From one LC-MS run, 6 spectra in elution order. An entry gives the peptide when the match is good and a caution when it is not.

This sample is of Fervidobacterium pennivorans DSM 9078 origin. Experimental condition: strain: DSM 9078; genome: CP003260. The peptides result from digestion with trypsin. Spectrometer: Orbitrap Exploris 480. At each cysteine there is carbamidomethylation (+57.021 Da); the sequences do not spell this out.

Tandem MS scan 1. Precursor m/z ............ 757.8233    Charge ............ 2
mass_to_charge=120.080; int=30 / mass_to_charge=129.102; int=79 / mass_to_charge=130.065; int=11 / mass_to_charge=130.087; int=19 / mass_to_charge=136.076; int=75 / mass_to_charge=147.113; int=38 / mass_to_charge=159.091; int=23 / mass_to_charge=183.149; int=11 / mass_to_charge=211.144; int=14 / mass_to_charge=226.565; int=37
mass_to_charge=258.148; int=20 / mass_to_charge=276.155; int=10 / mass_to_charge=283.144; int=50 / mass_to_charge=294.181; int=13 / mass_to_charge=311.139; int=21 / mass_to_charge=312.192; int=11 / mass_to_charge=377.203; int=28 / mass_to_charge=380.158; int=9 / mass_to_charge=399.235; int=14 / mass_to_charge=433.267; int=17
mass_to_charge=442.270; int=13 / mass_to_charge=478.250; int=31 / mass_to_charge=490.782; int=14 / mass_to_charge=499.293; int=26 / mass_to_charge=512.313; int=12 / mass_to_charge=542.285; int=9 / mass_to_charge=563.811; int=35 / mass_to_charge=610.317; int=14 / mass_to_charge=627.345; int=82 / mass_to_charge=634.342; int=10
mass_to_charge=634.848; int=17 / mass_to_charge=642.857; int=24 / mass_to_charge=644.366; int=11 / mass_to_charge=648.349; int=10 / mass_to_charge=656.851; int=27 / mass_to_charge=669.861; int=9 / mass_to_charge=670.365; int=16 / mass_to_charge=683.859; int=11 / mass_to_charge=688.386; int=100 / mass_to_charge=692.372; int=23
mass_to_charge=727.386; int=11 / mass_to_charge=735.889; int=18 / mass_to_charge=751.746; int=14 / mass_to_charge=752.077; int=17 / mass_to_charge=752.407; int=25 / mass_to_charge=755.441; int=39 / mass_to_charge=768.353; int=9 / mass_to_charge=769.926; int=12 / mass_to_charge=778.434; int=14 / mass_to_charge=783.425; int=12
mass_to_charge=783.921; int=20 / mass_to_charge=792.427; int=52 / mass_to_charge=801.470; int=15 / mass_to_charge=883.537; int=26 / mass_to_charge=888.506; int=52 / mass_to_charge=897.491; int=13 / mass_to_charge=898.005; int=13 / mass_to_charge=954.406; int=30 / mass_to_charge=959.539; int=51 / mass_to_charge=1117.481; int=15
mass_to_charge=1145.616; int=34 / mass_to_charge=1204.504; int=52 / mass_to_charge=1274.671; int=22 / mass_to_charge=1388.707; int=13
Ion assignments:
* 120.080 = immonium F
* 136.076 = immonium Y
* 283.144 = a(2)
* 311.139 = b(2)
* 380.158 = b(3)-H2O
* 768.353 = y(6)
* 1117.481 = y(9)
* 1204.504 = y(10)
Likeliest peptide: YFSYGEYRESVD
Probability correct: 0.70
Other contenders: none

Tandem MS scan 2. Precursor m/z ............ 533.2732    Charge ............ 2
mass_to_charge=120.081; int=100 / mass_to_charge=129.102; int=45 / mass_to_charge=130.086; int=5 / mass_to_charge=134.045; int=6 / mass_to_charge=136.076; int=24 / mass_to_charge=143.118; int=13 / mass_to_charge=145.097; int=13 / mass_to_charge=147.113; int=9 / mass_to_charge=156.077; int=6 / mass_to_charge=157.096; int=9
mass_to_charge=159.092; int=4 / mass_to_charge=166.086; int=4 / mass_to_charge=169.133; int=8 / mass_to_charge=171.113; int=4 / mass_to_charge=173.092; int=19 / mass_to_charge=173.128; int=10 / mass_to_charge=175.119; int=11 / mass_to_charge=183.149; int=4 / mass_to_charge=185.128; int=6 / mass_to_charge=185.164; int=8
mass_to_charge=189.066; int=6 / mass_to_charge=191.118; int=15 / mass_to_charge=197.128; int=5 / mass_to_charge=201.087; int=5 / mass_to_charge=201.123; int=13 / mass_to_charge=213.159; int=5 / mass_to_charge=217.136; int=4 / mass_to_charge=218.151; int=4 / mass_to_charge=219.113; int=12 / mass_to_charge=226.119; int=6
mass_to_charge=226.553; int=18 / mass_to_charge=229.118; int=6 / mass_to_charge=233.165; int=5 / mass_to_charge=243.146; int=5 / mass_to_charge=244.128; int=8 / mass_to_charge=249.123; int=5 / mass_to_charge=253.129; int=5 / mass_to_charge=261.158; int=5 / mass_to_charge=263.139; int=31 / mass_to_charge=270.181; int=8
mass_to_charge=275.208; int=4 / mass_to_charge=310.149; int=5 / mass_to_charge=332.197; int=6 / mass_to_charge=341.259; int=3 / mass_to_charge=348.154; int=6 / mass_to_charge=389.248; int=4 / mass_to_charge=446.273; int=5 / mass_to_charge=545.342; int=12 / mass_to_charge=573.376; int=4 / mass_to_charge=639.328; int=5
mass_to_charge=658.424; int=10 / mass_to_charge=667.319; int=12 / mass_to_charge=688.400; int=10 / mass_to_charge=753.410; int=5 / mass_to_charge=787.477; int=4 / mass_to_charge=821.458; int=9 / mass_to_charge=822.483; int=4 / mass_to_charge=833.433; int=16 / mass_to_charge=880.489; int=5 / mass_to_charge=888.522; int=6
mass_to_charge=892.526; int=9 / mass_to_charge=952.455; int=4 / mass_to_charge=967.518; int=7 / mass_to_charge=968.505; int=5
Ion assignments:
* 120.081 = immonium F
* 134.045 = y(1)
* 217.136 = a(2)
* 270.181 = int LGV
* 833.433 = b(7)
* 952.455 = y(8)
Likeliest peptide: LMDRFLGVD
Probability correct: 0.35
Other contenders: none

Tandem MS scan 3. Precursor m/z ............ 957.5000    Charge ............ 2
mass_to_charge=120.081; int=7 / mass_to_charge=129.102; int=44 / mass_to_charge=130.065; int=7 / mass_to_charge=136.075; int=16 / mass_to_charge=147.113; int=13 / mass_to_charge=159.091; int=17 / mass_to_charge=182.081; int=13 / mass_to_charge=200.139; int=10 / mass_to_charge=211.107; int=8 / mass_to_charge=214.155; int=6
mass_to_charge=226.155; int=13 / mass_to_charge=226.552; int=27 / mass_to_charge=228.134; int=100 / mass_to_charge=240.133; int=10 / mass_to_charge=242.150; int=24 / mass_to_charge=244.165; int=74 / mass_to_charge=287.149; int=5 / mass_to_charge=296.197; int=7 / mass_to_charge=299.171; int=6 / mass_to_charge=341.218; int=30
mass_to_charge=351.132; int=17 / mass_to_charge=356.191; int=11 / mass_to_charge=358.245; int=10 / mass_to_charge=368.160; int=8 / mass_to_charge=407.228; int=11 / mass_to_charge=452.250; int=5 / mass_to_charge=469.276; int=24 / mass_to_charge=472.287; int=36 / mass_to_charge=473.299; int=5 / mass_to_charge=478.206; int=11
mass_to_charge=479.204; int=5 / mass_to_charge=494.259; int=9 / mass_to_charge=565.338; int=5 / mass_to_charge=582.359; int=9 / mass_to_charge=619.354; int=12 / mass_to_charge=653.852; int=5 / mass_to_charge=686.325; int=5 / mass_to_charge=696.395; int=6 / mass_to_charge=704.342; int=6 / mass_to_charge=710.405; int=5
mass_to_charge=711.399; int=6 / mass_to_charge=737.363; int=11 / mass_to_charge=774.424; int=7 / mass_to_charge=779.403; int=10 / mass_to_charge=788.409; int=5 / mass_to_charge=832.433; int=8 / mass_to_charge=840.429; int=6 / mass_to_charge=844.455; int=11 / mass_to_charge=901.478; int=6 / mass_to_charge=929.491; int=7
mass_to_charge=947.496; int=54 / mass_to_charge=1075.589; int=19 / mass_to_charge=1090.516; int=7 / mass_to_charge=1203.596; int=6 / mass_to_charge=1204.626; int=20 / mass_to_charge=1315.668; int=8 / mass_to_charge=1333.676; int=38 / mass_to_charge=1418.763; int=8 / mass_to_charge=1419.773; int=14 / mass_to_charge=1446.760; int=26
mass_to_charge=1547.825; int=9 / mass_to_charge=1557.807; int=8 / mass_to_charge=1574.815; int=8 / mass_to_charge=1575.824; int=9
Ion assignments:
* 120.081 = immonium F
* 136.075 = immonium Y
* 159.091 = immonium W
* 182.081 = y(1)
* 240.133 = b(2)-NH3
* 368.160 = y(2)
* 478.206 = y(3)-H2O
* 619.354 = b(5)
* 1418.763 = b(13)
Likeliest peptide: KQFSKPIGSFQGIQWY
Probability correct: 0.80
Other contenders: none

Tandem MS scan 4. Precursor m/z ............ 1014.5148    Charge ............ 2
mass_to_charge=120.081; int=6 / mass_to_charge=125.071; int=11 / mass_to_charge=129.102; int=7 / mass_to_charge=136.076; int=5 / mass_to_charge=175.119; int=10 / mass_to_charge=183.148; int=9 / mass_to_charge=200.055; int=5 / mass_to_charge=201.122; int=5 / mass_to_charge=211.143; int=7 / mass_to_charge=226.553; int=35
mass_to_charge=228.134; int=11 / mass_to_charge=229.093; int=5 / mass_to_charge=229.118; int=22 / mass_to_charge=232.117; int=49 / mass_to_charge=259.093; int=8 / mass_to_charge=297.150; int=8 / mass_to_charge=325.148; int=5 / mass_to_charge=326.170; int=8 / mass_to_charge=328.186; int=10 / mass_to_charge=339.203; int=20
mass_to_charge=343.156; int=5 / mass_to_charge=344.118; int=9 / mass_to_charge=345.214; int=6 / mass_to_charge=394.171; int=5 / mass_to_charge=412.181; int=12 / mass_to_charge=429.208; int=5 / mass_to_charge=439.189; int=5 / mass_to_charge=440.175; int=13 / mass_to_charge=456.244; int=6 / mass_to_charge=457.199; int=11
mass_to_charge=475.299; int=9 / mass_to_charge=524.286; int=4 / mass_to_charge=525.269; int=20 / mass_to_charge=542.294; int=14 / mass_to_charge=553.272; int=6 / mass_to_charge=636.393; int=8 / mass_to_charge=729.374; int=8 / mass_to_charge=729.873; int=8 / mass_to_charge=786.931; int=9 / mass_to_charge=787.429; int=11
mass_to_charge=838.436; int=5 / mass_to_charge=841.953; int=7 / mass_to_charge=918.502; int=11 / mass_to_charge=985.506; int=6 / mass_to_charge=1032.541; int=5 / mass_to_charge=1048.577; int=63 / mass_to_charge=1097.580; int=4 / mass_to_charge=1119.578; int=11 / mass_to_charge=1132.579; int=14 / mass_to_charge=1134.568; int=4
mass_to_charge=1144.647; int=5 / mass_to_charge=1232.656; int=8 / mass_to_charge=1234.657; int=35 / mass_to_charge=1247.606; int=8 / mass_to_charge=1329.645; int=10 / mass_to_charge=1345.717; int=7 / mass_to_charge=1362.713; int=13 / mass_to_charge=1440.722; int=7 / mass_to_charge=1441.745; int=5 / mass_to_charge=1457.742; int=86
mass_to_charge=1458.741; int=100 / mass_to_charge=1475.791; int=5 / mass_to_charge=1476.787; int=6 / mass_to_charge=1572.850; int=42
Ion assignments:
* 120.081 = immonium F
* 129.102 = y(1)-H2O
* 136.076 = immonium Y
* 201.122 = a(2)
* 229.093 = int GNG
* 229.118 = b(2)
* 326.170 = int PLD
* 344.118 = int DGNG
* 429.208 = a(5)
* 439.189 = b(5)-H2O
* 440.175 = b(5)-NH3
* 457.199 = b(5)
* 729.374 = y(12)++
* 729.873 = y(12)++ iso1
* 838.436 = y(7)
* 985.506 = y(8)
* 1132.579 = y(9)
* 1247.606 = y(10)
* 1440.722 = y(12)-NH3
* 1457.742 = y(12)
* 1458.741 = y(12) iso1
Likeliest peptide: LDGNGIPLDFFSDVYARK as its M+1 isotope
Probability correct: 0.90
Other contenders: none

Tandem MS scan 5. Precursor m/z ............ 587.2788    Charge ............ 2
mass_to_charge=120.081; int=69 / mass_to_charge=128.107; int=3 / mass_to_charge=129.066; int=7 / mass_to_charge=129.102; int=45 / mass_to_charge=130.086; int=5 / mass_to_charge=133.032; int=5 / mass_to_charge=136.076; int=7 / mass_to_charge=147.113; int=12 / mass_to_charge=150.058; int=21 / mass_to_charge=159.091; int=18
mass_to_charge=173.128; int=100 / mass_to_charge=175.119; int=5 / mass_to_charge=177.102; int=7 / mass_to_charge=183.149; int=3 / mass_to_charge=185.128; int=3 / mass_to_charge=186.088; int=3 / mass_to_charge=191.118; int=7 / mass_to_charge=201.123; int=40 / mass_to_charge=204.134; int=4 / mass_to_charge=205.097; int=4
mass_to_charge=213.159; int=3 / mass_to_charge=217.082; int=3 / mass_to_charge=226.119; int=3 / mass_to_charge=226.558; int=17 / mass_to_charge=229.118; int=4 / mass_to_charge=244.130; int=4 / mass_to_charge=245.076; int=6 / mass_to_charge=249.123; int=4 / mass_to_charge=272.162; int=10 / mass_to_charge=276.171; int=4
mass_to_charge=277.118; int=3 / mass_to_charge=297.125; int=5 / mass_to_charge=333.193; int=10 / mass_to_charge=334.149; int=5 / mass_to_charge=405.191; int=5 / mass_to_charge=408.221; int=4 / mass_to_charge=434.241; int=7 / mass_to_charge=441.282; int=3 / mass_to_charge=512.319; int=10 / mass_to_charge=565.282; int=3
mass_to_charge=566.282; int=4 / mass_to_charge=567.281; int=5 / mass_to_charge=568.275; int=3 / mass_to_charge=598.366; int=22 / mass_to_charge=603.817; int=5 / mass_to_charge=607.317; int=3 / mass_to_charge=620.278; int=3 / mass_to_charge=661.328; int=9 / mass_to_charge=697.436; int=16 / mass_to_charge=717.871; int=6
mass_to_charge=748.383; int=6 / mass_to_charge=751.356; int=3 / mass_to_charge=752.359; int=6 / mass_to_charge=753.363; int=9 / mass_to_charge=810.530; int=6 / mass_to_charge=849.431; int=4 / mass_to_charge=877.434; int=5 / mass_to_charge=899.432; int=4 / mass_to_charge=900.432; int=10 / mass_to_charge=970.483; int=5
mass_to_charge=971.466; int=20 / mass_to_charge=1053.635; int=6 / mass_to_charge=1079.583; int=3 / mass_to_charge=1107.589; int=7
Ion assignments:
* 120.081 = immonium F
* 136.076 = immonium Y
* 150.058 = y(1)
* 297.125 = y(2)
* 748.383 = b(6)
* 849.431 = a(7)
* 877.434 = b(7)
Likeliest peptide: KYDLLDEFM
Probability correct: 0.40
Other contenders: none

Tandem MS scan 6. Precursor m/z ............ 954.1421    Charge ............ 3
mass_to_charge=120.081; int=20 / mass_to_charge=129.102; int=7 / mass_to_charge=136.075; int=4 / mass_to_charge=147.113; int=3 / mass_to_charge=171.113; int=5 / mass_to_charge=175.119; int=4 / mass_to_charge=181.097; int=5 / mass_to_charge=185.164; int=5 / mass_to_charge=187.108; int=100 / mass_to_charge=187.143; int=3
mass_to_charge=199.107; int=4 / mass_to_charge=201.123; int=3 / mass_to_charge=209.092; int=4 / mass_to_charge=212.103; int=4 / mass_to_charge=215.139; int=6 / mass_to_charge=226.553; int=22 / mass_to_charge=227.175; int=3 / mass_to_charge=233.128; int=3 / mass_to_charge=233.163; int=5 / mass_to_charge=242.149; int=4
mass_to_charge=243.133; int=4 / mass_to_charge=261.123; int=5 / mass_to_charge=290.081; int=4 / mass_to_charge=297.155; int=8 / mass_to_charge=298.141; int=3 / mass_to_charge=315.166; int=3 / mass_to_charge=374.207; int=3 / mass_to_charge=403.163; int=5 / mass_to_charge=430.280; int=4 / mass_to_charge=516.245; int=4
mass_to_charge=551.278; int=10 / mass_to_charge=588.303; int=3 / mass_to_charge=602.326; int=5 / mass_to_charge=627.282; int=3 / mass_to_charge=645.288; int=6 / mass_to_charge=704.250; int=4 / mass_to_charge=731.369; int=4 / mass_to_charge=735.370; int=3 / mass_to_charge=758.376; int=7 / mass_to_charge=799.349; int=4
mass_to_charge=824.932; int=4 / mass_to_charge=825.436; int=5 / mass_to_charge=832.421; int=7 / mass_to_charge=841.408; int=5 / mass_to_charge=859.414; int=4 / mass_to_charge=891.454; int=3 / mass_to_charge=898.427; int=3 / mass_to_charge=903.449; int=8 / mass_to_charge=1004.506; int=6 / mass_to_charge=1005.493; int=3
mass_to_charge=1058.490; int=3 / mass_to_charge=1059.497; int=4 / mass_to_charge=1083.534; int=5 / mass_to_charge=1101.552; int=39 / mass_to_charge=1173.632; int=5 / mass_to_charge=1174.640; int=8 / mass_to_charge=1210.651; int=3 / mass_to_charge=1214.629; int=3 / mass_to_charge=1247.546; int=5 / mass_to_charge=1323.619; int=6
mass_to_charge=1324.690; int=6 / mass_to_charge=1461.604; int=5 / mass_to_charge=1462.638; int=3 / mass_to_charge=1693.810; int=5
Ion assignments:
* 120.081 = immonium F
* 136.075 = immonium Y
* 171.113 = int PT-CO
* 175.119 = y(1)
* 181.097 = int PT-H2O
* 187.108 = a(2)
* 199.107 = int PT
* 215.139 = int EI-CO
* 233.128 = int PY-CO
* 243.133 = int EI
* 261.123 = int PY
* 374.207 = int PYL
* 430.280 = y(4)
* 551.278 = y(11)++
* 588.303 = b(5)
* 602.326 = y(6)
* 731.369 = y(7)
* 735.370 = b(6)
* 832.421 = y(8)
* 898.427 = b(7)
* 903.449 = y(9)
* 1004.506 = y(10)
* 1005.493 = b(17)-H2O++
* 1083.534 = y(11)-H2O
* 1101.552 = y(11)
* 1214.629 = y(12)
Likeliest peptide: VDPYLFYDKVEFEIPTATEGDALAR as its M+1 isotope
Probability correct: 0.99
Other contenders: none